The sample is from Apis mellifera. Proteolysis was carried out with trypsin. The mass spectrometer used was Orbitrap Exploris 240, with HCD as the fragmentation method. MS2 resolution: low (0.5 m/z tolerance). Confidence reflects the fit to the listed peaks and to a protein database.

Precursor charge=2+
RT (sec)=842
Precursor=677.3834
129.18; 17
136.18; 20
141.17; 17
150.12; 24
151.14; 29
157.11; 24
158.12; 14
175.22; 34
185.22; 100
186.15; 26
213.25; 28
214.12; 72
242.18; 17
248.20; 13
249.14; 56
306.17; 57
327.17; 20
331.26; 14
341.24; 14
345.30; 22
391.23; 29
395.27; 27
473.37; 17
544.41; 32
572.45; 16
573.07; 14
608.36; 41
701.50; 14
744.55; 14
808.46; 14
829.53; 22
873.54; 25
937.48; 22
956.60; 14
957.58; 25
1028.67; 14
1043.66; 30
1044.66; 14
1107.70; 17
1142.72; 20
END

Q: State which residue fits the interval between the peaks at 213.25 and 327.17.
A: The distance between the peaks is 113.92, which fits the residue mass of asparagine (N), 114.04.

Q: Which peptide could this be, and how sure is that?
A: LVNAQQQVQAVR (prob. 99%)

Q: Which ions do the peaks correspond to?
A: 157.11 y1-H2O, 175.22 y1, 185.22 a2, 213.25 b2, 327.17 b3, 345.30 y3, 473.37 y4, 572.45 y5, 956.60 y8

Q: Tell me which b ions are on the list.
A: b2 and b3.